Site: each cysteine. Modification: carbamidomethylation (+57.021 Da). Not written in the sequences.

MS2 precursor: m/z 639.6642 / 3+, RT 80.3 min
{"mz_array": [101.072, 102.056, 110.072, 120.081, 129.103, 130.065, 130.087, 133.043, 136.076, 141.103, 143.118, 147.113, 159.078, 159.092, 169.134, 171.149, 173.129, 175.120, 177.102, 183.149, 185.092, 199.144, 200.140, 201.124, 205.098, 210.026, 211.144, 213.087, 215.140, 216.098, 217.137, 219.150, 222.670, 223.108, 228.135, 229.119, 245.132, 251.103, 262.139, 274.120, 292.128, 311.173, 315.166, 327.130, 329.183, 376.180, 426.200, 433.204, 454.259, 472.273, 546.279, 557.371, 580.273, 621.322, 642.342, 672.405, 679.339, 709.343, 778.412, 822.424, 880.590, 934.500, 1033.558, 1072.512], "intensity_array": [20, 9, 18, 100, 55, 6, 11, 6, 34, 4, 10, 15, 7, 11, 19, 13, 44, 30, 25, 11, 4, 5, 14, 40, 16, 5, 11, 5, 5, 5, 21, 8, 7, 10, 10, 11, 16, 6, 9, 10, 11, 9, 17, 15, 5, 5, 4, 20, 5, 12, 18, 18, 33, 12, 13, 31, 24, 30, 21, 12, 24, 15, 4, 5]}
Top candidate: SLNLEPDNVGVVVFGNDK selected as M+1 [90%]
PTMs: none
Theoretical neutral mass: 1914.9687 Da
Explained intensity: 43%
Bonds covered: 11 of 17
Species: Homo sapiens
Measured neutral mass: 1915.971 Da (M+1 peak)
Order taken from the database: S1-L2, L4-N8, G10-V11
Fragment ions: 120.081: imm. F, 129.103: y1-18, 173.129: a2, 201.124: b2, 580.273: y5, 679.339: y6, 778.412: y7, 433.204: y4, 315.166: b3, 147.113: y1, 327.130: int(PDN), 934.500: y9, 130.087: y1-17, 262.139: y2, 102.056: imm. E, 376.180: y3, 426.200: int(PDNV), 1033.558: y10

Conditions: The sample originates from Homo sapiens. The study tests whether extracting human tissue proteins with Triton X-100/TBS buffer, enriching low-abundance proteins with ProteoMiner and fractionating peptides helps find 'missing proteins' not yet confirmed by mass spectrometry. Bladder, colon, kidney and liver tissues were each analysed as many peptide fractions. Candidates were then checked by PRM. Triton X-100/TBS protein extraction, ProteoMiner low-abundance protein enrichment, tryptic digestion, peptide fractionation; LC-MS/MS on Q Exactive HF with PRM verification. Sample details: material: colon tissue; method: LC-MS/MS, Q Exactive HF. Fragmentation | HCD.